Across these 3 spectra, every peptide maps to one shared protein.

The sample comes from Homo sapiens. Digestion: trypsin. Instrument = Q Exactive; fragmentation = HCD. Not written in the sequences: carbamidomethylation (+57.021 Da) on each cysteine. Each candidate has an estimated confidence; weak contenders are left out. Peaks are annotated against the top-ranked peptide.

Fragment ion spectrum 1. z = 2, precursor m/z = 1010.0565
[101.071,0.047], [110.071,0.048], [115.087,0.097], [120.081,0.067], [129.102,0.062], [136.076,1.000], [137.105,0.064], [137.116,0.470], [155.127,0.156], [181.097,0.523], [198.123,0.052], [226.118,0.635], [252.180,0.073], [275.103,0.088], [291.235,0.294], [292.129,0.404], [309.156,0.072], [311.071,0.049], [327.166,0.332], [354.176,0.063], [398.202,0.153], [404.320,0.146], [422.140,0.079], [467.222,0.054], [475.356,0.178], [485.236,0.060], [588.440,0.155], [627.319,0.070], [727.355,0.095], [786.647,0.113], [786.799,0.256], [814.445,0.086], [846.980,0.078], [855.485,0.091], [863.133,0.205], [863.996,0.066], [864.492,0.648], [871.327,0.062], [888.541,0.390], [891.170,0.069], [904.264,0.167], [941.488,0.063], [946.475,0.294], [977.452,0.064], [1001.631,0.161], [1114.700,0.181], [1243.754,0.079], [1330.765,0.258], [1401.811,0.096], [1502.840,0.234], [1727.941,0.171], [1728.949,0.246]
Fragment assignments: y1 +K[Label:13C(6)15N(2)] = 155.127, y2 +K[Label:13C(6)15N(2)] = 291.235, y3 +I = 404.320, y4 +A = 475.356, y5 +L = 588.440, y8 +GNE = 888.541, y9 +I = 1001.631, y10 +L = 1114.700, y11 +E = 1243.754, y12 +S = 1330.765, y13 +A = 1401.811, y16^2 +PQT = 864.492, b2 +YQ = 292.129, y1-18 = 137.116, y16-18^2 = 855.485, b2-17 = 275.103, int QP-28 = 198.123, int QP = 226.118, int PQT-18 = 309.156, int PQT = 327.166, int QPQ = 354.176, int PQTA = 398.202, int PQTAS = 485.236, immonium Q = 101.071, immonium Y = 136.076
Candidate: YQPQTASELIGNELAIK[Label:13C(6)15N(2)]K[Label:13C(6)15N(2)]
Estimated confidence: 99%
Alternatives: -

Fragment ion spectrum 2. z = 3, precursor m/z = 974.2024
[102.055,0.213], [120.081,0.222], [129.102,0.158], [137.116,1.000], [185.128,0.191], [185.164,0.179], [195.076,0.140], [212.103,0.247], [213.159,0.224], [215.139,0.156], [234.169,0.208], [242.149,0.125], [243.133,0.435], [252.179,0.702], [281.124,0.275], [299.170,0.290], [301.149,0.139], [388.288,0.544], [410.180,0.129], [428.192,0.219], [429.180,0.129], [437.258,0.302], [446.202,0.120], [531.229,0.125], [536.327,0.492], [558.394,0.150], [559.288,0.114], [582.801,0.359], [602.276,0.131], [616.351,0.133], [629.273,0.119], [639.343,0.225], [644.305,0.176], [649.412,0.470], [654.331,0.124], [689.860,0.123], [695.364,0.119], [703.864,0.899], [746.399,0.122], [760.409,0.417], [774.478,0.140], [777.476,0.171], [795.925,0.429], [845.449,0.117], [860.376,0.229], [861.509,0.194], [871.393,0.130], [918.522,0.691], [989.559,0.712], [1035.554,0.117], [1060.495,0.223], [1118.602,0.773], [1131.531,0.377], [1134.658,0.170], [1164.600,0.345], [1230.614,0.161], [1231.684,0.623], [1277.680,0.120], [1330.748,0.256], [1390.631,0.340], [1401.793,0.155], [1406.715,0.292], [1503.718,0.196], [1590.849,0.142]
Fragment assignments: y2 +PK[Label:13C(6)15N(2)] = 252.179, y3 +K[Label:13C(6)15N(2)] = 388.288, y5 +AV = 558.394, y8 +SSE = 861.509, y9 +G = 918.522, y10 +A = 989.559, y11 +E = 1118.602, y12 +L = 1231.684, y12^2 = 616.351, y13 +V = 1330.748, y14 +A = 1401.793, b4 = 437.258, b5 +V = 536.327, b6 +I = 649.412, b7 +Q = 777.476, b9 +EE = 1035.554, b10 +E = 1164.600, b10^2 = 582.801, b11 +L = 1277.680, b11^2 = 639.343, b12 +E = 1406.715, b12^2 = 703.864, b13^2 +L = 760.409, b14 +A = 1590.849, b14^2 = 795.925, y1-18 = 137.116, y2-18 = 234.169, int LA = 185.128, int VI-28 = 185.164, int VI = 213.159, int EL-28 = 215.139, int IQ = 242.149, int EL = 243.133, int SNV = 301.149, immonium E = 102.055
Candidate: K[Label:13C(6)15N(2)]SNVVIQEEELELAVLEAGSSEAVK[Label:13C(6)15N(2)]PK[Label:13C(6)15N(2)]
Estimated confidence: 99%
Alternatives: -

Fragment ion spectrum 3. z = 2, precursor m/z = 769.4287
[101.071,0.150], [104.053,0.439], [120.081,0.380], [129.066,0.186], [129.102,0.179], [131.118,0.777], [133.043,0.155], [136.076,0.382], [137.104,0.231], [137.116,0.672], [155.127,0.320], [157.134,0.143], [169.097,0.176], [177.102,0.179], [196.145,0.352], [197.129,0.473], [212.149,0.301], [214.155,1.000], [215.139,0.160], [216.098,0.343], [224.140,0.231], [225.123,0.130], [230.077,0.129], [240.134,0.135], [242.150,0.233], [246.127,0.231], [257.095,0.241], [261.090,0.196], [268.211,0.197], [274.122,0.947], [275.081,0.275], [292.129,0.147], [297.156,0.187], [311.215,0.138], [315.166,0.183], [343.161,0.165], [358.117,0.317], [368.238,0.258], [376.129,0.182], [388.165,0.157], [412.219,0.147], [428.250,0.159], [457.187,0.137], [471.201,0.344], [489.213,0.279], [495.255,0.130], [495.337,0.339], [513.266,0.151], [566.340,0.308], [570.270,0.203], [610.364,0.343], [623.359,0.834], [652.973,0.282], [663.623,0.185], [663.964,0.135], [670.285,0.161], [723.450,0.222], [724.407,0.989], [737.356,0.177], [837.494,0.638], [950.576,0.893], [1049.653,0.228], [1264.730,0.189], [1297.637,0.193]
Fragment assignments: y1 +K[Label:13C(6)15N(2)] = 155.127, y2 +G = 212.149, y3 +V = 311.215, y4 +G = 368.238, y6 +PT = 566.340, y7 +G = 623.359, y8 +T = 724.407, y9 +I = 837.494, y10 +L = 950.576, y11 +V = 1049.653, y13 +NT = 1264.730, b2 +LC = 274.122, b3 +N = 388.165, b4 +T = 489.213, y1-18 = 137.116, b4-18 = 471.201, b5-18 = 570.270, a2 = 246.127, int NTV-18 = 297.156, int NTV = 315.166, int CNT-18 = 358.117, int CNT = 376.129, int PTGVG = 412.219, int NTVL = 428.250, immonium C(cam) = 133.043
Candidate: LCNTVLITGPTGVGK[Label:13C(6)15N(2)]
Estimated confidence: 99%
Alternatives: -

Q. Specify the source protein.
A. ATPase family AAA domain-containing protein 5 (ATAD5, Q96QE3).